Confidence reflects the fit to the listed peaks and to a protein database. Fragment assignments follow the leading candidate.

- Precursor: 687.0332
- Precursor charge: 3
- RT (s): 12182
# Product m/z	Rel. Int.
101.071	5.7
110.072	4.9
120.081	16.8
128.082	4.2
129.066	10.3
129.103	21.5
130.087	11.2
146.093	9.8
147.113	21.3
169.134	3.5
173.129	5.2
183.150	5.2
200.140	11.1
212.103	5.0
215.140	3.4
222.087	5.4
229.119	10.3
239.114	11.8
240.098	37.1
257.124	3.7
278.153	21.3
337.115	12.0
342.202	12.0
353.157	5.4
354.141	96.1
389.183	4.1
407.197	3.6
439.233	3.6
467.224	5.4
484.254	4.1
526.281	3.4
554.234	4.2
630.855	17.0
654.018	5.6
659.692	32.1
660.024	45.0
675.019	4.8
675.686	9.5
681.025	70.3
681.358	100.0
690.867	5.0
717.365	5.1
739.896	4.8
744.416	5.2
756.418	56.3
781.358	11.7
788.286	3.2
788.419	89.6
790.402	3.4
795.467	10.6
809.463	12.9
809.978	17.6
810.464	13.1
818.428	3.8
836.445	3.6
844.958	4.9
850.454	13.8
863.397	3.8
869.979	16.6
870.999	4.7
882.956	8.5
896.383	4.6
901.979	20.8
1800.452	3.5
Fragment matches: y1 at 147.113 | y2 at 278.153 | y3 at 407.197 | y4 at 554.234 | y6 at 781.358 | y7 at 896.383 | y12++ at 739.896 | y13++ at 788.419 | y14++ at 844.958 | y15++ at 901.979 | b2 at 257.124 | b4 at 484.254 | y1-H2O at 129.103 | y1-NH3 at 130.087 | y3-H2O at 389.183 | y6-CH4SO at 717.365 | y13-CH4SO++ at 756.418 | y14-NH3++ at 836.445 | y15-CH4SO++ at 869.979 | b2-H2O at 239.114 | b2-NH3 at 240.098 | b3-H2O at 353.157 | b3-NH3 at 354.141 | b4-NH3 at 467.224 | b11-H2O++ at 630.855 | b13-H2O++ at 744.416 | b14-NH3++ at 818.428 | b15-NH3++ at 882.956 | a1 at 101.071 | parent-H2O+++ at 681.025 | parent-NH3+++ at 681.358 | internal-LD at 229.119 | internal-ILD at 342.202
First choice: QQNLPVTRILDNLM(ox)EMK
Est. probability: 0.99
Chemical formula: C87H151N25O28S2
Monoisotopic mass: 2058.0602 Da
Share of listed intensity explained: 71%
Bond coverage: 10 of 16
Protein: Sec1 family domain-containing protein 1 (SCFD1, Q8WVM8)
Protein positions: 542-558
Neutral mass: 2058.078 Da

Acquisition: Organism: Homo sapiens. Protein digestion was performed with trypsin. Peptide fragmentation: HCD.